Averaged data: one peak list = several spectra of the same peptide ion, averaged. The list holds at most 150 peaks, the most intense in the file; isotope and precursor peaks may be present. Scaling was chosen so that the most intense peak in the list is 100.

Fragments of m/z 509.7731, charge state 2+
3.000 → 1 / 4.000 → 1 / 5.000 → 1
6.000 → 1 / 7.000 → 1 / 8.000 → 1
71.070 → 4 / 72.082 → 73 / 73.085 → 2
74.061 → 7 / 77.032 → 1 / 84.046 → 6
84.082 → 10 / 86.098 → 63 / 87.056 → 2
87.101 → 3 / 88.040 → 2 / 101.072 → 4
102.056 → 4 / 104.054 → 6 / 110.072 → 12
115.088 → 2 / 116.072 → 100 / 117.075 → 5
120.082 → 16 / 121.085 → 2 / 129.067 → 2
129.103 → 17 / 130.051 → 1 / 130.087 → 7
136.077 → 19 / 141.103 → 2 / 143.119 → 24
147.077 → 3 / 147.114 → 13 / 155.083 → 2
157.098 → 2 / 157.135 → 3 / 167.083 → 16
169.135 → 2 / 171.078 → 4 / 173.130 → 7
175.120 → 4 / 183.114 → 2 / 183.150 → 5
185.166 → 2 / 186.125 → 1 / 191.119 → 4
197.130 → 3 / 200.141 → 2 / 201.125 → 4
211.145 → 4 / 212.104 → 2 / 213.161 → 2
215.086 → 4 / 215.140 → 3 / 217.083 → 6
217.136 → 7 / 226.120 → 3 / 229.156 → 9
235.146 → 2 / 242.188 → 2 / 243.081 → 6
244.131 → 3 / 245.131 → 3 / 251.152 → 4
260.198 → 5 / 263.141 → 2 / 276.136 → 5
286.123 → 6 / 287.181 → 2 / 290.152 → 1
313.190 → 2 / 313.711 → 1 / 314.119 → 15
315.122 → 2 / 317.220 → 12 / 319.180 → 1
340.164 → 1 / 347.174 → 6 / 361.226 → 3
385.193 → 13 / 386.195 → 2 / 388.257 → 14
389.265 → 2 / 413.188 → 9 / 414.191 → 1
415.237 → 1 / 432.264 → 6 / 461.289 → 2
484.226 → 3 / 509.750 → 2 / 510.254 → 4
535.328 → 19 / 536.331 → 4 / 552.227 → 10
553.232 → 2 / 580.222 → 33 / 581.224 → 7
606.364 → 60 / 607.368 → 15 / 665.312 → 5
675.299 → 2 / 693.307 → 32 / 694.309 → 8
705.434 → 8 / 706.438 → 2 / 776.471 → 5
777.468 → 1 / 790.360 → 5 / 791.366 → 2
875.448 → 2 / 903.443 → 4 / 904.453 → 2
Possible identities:
- Q[-17.0265]MAVAFAGLK | 99%
Mods: cyclisation to pyroglutamate on Q1
Formula: C47H75N11O12S
Bonds covered: 8 of 9
Protein: Pyridoxal phosphate homeostasis protein (yggS, P67080)
Location: 182-191
Order taken from the database: Q1-M2
Matched peaks: 72.082 immonium V, 86.098 immonium L/I, 606.364 y6, 535.328 y5, 129.103 y1-H2O, 120.082 immonium F, 314.119 b3, 607.368 y6 M+1, 388.257 y4, 385.193 a4, 147.114 y1, 317.220 y3, 84.082 immonium K-NH3, 413.188 b4, 705.434 y7, 130.087 y1-NH3, 104.054 immonium M, 347.174 internal AFAG, 243.081 b2, 84.046 a1, 286.123 a3, 260.198 y2, 276.136 internal FAG, 776.471 y8, 215.086 a2, 536.331 y5 M+1, 101.072 internal AG-CO, 87.101 immonium L/I M+1, 484.226 b5, 129.067 internal AG, 73.085 immonium V M+1, 706.438 y7 M+1, 386.195 a4 M+1, 242.188 y2-H2O, 315.122 b3 M+1, 121.085 immonium F M+1, 389.265 y4 M+1, 777.468 y8 M+1, 290.152 internal AFA, 414.191 b4 M+1

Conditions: The sample was obtained from Escherichia coli. The experiment used HCD for fragmentation.